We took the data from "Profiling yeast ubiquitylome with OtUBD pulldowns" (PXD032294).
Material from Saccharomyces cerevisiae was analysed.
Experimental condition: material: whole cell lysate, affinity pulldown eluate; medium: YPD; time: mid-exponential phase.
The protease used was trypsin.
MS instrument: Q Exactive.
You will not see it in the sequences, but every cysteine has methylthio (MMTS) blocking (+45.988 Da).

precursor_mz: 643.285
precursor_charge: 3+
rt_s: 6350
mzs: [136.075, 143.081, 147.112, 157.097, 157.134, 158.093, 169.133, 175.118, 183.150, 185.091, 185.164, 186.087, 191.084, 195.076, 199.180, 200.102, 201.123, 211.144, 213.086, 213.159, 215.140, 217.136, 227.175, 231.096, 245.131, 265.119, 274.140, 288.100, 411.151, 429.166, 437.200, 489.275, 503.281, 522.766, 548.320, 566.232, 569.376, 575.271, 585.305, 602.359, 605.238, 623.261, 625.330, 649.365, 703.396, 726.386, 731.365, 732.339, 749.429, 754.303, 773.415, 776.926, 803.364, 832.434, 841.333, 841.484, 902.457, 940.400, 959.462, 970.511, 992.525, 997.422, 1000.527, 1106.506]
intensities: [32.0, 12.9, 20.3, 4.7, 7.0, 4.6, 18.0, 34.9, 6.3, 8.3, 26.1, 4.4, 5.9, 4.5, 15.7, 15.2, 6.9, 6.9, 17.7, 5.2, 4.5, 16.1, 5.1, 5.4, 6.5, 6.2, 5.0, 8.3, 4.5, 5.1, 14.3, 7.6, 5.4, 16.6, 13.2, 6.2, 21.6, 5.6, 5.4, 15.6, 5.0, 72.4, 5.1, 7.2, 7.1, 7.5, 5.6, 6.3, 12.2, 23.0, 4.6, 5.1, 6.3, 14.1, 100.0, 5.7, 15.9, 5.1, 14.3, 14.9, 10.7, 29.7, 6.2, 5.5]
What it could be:
  IMTEQEAQGVSMGEMMR: 0.99
Chemical formula: C76H130N22O28S4
Bonds covered: 9 of 16
Protein: Polyamine transporter 3 (TPO3, Q06451)
Protein's organism: Saccharomyces cerevisiae
Assigned peaks:
175.118  y1 +R
437.200  y3 +MM
623.261  y5 +GE
754.303  y6 +M
841.333  y7 +S
940.400  y8 +V
997.422  y9 +G
245.131  b2 +IM
803.364  b7
158.093  y1-NH3
217.136  a2